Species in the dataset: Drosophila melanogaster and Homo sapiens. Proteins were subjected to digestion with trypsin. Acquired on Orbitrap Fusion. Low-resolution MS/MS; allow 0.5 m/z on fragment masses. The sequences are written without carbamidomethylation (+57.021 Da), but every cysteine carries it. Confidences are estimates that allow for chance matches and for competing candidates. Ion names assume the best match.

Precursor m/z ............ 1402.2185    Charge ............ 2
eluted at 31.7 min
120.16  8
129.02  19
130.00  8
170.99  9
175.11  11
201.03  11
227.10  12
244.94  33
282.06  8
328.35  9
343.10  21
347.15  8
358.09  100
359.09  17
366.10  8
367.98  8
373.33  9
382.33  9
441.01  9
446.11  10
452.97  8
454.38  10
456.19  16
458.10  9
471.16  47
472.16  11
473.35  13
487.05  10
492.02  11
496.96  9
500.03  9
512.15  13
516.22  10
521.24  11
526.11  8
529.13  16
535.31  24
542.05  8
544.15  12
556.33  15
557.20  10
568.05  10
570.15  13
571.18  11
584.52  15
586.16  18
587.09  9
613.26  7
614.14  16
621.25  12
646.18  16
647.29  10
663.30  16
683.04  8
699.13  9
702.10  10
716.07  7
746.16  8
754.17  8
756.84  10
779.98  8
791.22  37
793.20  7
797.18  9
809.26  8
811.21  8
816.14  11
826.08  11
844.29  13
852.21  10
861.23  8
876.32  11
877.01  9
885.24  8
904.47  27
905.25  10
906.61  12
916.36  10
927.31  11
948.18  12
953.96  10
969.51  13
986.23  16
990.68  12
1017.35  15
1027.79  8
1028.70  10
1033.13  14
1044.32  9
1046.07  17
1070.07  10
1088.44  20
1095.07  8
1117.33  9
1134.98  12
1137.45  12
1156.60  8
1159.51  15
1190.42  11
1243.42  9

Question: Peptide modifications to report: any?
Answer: No, none.

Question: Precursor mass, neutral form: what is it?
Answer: That works out to 2802.422 Da: (m/z − 1.00728) × 2.

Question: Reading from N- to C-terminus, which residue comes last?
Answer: Lysine, i.e. K.

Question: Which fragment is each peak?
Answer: 347.15 [y3], 535.31 [y5], 663.30 [y6], 791.22 [y7], 904.47 [y8], 1017.35 [y9], 1088.44 [y10], 1159.51 [y11], 244.94 [b2], 358.09 [b3], 471.16 [b4], 570.15 [b5], 699.13 [b6], 129.02 [y1-H2O], 227.10 [b2-H2O], 852.21 [b8-H2O], 359.09 [b3 isotope], 472.16 [b4 isotope]

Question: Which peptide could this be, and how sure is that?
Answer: DELIVEGNDIESVSGSAALIQQSTTVK
Assignment confidence: high, 99%

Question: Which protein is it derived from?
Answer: Large ribosomal subunit protein uL6 (RpL9, P50882, Drosophila melanogaster), residues 140 to 166.

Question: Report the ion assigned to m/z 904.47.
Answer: m/z 904.47 represents y8, namely the last 8 residues (IQQSTTVK), charge 1+.

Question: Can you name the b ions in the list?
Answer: b2, b3, b4, b5 and b6.

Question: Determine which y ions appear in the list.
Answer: y3, y5, y6, y7, y8, y9, y10 and y11.